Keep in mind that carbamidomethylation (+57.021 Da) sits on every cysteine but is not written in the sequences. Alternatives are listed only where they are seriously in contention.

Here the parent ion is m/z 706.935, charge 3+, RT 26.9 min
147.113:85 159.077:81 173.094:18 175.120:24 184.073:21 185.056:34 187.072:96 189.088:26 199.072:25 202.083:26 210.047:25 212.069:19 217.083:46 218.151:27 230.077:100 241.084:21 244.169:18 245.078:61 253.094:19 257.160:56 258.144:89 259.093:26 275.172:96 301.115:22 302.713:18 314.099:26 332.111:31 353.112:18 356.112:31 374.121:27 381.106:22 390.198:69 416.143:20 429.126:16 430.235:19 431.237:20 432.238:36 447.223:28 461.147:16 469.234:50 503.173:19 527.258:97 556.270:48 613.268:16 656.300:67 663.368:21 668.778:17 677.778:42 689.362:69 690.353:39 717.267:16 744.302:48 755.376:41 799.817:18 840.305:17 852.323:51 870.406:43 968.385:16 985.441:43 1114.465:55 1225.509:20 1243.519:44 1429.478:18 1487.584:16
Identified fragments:
y_1 147.113
y_2 275.172
y_3 390.198
y_4 527.258
y_5 656.300
y_6 755.376
y_7 870.406
y_8 985.441
y_9 1114.465
y_10 1243.519
y_12 1487.584
y_12^2 744.302
y_14^2 852.323
b_2 187.072
b_3 301.115
b_4 416.143
b_5 503.173
y_2-H2O 257.160
y_2-NH3 258.144
y_8-NH3 968.385
y_10-H2O 1225.509
y_11-H2O^2 677.778
y_13-H2O^2 799.817
a_2 159.077
internal SE-CO 189.088
internal SE-H2O 199.072
internal DN-CO 202.083
internal SE 217.083
internal DN 230.077
internal EE-H2O 241.084
internal ED 245.078
internal HD 253.094
internal EE 259.093
internal DSE-H2O 314.099
internal DSE 332.111
internal EDE-H2O 356.112
internal EDE 374.121
Peptide call: ADNDSEDEEEDDVEHDQK
How sure: 99%
Mods: none
Molecular formula: C81H119N23O44
Monoisotopic mass: 2117.7781 Da
Matched intensity: 71%
Backbone bonds with an ion: 15 of 17
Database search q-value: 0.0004
Protein: Chitin-binding domain protein cbd-1 (cbd-1, O45599)
Residues: 1014-1031

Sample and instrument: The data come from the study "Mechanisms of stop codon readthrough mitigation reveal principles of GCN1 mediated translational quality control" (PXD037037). The study's record names Caenorhabditis elegans and Homo sapiens. Digestion of the proteins employed trypsin. Fragmentation was carried out by HCD, with Q Exactive HF as the instrument.